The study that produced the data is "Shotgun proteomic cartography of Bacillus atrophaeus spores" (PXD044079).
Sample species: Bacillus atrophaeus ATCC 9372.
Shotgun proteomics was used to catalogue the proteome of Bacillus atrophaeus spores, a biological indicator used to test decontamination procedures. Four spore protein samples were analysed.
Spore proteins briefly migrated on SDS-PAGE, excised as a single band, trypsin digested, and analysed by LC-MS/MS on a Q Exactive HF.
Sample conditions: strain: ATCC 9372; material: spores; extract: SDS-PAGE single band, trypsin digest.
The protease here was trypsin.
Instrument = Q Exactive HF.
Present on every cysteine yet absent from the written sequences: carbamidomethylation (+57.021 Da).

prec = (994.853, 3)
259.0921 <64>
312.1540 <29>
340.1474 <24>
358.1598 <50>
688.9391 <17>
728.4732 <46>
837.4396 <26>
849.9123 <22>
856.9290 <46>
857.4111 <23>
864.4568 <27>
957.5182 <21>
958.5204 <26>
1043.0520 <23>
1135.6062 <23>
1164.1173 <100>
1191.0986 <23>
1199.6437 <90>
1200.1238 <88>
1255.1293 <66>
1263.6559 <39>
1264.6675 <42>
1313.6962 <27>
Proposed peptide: EEVVQAGGEAVVVQGDVTKEDDVRNIVK (high, 90%)
Modifications: none | Chemical formula: C126H212N36O47 | Calculated monoisotopic mass: 2981.5306 Da | Explained intensity: 61% | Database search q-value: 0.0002 | Protein: Glucose-1-dehydrogenase (BATR1942_20675, A0ABM5M4J9) | Taxon: Bacillus atrophaeus | Observed mass: 2981.537 Da
Labelled peaks:
259.0921 <64> (b2)
312.1540 <29> (?)
340.1474 <24> (b3-H2O)
358.1598 <50> (b3)
688.9391 <17> (?)
728.4732 <46> (y6)
837.4396 <26> (?)
849.9123 <22> (?)
856.9290 <46> (?)
857.4111 <23> (?)
864.4568 <27> (?)
957.5182 <21> (y17++)
958.5204 <26> (y8)
1043.0520 <23> (?)
1135.6062 <23> (y21++)
1164.1173 <100> (y22++)
1191.0986 <23> (y23-NH3++)
1199.6437 <90> (y23++)
1200.1238 <88> (?)
1255.1293 <66> (y24-NH3++)
1263.6559 <39> (y24++)
1264.6675 <42> (?)
1313.6962 <27> (?)